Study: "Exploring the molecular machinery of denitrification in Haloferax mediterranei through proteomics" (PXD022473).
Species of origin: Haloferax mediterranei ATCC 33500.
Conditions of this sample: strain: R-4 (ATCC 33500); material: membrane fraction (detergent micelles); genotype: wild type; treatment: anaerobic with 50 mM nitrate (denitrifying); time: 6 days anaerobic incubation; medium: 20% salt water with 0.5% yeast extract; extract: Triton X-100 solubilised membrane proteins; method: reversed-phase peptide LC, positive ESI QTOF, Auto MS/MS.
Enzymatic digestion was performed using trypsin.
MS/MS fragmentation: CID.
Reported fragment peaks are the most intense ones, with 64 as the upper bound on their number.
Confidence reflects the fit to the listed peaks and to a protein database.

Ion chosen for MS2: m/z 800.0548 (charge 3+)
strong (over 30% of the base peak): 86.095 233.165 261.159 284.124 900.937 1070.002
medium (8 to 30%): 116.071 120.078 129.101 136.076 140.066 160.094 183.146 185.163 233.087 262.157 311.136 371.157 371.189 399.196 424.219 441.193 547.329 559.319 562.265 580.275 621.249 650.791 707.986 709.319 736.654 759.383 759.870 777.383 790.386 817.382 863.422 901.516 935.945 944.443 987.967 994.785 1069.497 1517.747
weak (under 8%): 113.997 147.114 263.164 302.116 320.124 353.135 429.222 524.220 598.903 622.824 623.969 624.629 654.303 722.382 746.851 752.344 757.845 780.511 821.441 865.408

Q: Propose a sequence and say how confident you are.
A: LFYSSPADPIDSELSTLYHDK
Confidence in the match: 0.99

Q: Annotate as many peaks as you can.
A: 86.095 immonium L/I; 120.078 immonium F; 129.101 y1-H2O; 136.076 immonium Y; 147.114 y1; 233.165 a2; 261.159 b2; 284.124 internal PAD; 311.136 internal FY; 371.157 internal SPAD; 399.196 y3; 424.219 b3; 562.265 y4; 580.275 b5-H2O; 654.303 y11(2+); 759.383 y13(2+); 863.422 y7; 900.937 y16(2+); 935.945 y17-NH3(2+); 944.443 y17(2+); 987.967 y18(2+); 1069.497 y19(2+); 1517.747 y13